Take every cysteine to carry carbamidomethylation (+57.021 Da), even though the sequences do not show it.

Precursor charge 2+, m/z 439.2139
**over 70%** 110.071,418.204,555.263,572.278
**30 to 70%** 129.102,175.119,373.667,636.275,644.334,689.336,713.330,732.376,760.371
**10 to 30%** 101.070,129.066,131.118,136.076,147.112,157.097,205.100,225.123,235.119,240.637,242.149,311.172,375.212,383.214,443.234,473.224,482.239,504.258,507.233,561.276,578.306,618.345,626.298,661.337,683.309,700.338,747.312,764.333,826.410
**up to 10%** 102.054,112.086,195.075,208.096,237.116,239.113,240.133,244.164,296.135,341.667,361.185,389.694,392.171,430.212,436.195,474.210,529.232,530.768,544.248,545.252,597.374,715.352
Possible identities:
- LQEANM(+15.99)R, confident
Modifications: oxidation on M6 | Molecular formula: C34H60N12O13S | Share of listed intensity explained: 30% | Cleavages seen: 5 of 6 | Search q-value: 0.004 | Stretches of unproven order: N5-M6
Peak identities:
mz,ion
175.119,y1 +R
436.195,y3 +NM(+15.99)
507.233,y4 +A
636.275,y5 +E
764.333,y6 +Q
242.149,b2 +LQ
443.234,y4-64
572.278,y5-64
700.338,y6-64
747.312,y6-17
373.667,y6-18^2+
225.123,b2-17
101.070,imm(Q)
102.054,imm(E)
112.086,imm(R-17)
Probably co-isolated: QQPHISNEAHR/3 at m/z 439.55, with y3 383.214, y5 626.298, y6 713.330, y7 826.410

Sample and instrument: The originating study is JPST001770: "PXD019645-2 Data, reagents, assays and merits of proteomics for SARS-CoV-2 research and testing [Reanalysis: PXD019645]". Cleaved with trypsin. The experiment used Orbitrap Fusion Lumos as its mass spectrometer.